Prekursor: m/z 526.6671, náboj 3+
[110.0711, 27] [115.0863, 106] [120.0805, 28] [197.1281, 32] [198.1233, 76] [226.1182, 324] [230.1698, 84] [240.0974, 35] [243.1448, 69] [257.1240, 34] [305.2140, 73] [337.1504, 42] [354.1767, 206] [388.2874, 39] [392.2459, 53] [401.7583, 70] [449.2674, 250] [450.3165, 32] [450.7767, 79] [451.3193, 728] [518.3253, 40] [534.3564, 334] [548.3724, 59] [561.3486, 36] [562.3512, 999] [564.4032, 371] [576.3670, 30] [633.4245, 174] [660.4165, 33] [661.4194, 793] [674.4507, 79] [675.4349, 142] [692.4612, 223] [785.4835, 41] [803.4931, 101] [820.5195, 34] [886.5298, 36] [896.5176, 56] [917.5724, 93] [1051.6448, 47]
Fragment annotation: 562.3512 [b3], 661.4194 [b4], 451.3193 [y1], 564.4032 [y2], 534.3564 [a3], 226.1182 [internal PQ], 449.2674 [b2], 692.4612 [y3], 354.1767 [internal PQQ], 633.4245 [a4], 675.4349 [y3-NH3], 803.4931 [y4-NH3], 917.5724 [y5], 450.7767 [y5-NH3++], 674.4507 [y3-H2O], 198.1233 [internal PQ-CO], 305.2140 [whole tag], 392.2459 [b1], 886.5298 [b6], 257.1240 [internal QQ], 820.5195 [y4], 197.1281 [internal VP]
Plausible peptides:
- [TMTpro]-SGLVPQQIK[TMTpro] [secure, 99%]
Chemical formula: C59[13C]14H126N14[15N]4O19; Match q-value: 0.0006; Species: Mus musculus; Measured neutral mass: 1576.979 Da; Residues whose order the peaks leave open: none

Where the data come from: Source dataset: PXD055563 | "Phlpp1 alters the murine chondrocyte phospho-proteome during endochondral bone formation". Derived from Mus musculus. Sample conditions: material: chondrocytes; extract: total protein (unenriched); fraction: 02. The enzyme used for digestion was trypsin. MS/MS acquired on Orbitrap Fusion Lumos.